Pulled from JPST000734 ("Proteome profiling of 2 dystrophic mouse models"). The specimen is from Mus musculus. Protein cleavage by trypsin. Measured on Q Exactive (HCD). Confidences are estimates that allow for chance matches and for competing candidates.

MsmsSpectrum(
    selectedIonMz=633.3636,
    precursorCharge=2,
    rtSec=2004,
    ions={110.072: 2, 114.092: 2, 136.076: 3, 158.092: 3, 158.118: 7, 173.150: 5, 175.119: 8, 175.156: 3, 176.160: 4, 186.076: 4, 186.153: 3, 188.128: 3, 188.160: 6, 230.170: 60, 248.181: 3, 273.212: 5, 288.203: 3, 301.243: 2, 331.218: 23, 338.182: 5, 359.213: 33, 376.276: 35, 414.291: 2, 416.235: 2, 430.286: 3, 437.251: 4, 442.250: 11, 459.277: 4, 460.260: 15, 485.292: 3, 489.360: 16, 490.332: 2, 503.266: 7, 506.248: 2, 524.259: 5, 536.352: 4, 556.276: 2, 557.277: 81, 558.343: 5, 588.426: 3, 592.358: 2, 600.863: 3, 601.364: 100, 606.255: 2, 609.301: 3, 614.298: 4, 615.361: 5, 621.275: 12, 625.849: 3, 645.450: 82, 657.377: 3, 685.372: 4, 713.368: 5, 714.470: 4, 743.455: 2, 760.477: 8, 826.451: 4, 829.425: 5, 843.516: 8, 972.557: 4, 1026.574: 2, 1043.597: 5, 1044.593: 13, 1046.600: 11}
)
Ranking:
1. [TMT6plex]-M[Oxidation]EDGVLK[TMT6plex]	probable
Molecular formula: C49[13C]8H98N10[15N]2O17S; Monoisotopic mass: 1264.7103 Da; Error: +1.9 ppm; Backbone bonds with an ion: 5 of 6; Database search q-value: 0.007; Organism: Mus musculus; Residues whose order the peaks leave open: M1-E2
Assignments:
376.276 y1
489.360 y2
588.426 y3
645.450 y4
760.477 y5
506.248 b2
621.275 b3
743.455 y5-NH3
442.250 b2-CH4SO
557.277 b3-CH4SO
614.298 b4-CH4SO
713.368 b5-CH4SO
826.451 b6-CH4SO
601.364 precursor-CH4SO(2+)
230.170 whole tag